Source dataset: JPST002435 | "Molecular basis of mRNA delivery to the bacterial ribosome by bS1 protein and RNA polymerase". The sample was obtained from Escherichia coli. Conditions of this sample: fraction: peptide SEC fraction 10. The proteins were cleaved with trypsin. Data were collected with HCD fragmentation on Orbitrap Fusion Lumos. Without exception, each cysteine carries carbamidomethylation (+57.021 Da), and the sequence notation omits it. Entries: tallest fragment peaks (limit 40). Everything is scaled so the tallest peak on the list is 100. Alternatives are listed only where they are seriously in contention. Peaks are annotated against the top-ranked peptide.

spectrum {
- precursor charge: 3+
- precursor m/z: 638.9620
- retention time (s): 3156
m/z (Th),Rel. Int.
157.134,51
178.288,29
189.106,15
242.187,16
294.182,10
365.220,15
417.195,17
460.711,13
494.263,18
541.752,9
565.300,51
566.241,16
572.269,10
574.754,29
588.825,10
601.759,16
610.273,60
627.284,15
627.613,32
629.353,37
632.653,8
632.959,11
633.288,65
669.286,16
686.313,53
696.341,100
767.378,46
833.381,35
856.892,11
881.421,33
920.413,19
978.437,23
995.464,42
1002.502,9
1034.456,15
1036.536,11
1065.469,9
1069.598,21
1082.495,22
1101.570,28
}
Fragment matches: 294.182 is y2, 365.220 is y3, 494.263 is y4, 565.300 is y5, 696.341 is y6, 767.378 is y7, 881.421 is y8, 995.464 is y9, 1082.495 is y10, 541.752 is y10^2, 572.269 is b5, 686.313 is b6, 833.381 is b7, 417.195 is b7^2, 920.413 is b8, 460.711 is b8^2, 1034.456 is b9, 574.754 is b10^2, 610.273 is b11^2, 978.437 is y9-NH3, 1065.469 is y10-NH3, 669.286 is b6-NH3, 566.241 is b10-NH3^2, 601.759 is b11-NH3^2, 632.959 is precursor-H2O^3, 633.288 is precursor-NH3^3
Likeliest peptide: KQEDANFSNNAMAEAFK 99%
Mods: none
Elemental formula: C81H123N23O29S
Precursor mass error: +3.3 ppm
Cleavages seen: 11 of 16
Source protein: Small ribosomal subunit protein bS1 (rpsA, P0AG69)
Position in protein: 536-552
Organism: Escherichia coli
Neutral mass: 1913.864 Da
Order taken from the database: K1-A5, F16-K17